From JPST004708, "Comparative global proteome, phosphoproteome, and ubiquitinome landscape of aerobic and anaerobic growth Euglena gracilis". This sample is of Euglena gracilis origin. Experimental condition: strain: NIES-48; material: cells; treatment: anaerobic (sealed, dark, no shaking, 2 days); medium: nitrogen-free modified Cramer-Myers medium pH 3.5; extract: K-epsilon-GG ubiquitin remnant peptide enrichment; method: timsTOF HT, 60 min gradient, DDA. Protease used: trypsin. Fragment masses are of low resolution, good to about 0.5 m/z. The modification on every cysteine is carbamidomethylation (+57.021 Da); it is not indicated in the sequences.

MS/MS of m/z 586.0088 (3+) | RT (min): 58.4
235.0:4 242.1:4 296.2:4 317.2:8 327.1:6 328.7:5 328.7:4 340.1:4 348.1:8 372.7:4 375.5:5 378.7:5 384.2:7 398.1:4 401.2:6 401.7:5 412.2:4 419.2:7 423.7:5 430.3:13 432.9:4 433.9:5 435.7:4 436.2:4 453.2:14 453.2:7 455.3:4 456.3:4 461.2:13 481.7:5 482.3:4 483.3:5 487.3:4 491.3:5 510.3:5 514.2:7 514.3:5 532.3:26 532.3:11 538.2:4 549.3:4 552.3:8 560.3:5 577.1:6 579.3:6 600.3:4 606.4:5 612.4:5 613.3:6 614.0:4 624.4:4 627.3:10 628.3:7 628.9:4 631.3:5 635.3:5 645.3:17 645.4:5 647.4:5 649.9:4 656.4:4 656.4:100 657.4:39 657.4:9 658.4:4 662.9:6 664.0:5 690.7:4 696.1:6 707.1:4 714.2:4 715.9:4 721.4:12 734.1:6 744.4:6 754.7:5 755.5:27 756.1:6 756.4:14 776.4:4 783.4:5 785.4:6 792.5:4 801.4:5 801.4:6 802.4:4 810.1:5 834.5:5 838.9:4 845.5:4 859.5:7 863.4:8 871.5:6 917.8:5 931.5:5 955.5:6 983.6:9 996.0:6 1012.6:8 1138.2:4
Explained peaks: 317.2 y3, 430.3 y4, 656.4 y6, 755.5 y7, 955.5 y9, 1012.6 y10, 348.1 b3, 461.2 b4, 532.3 b5, 645.3 b6, 744.4 b7, 801.4 b8, 514.2 b5-H2O, 627.3 b6-H2O, 983.6 b10-H2O, 657.4 y6+i
Suggested sequence: LSM(+15.99)LAIVGSIVPELLGK (confidence 0.99)
Modified residues: oxidation on M3
Molecular formula: C80H142N18O23S
Monoisotopic mass: 1755.0216 Da
Precursor mass error: -9.7 ppm
Bond coverage: 10 of 16
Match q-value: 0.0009
Precursor neutral mass: 1755.005 Da
Residues the ladder does not order: L1-M3, S9-I10, P12-E13, L15-K17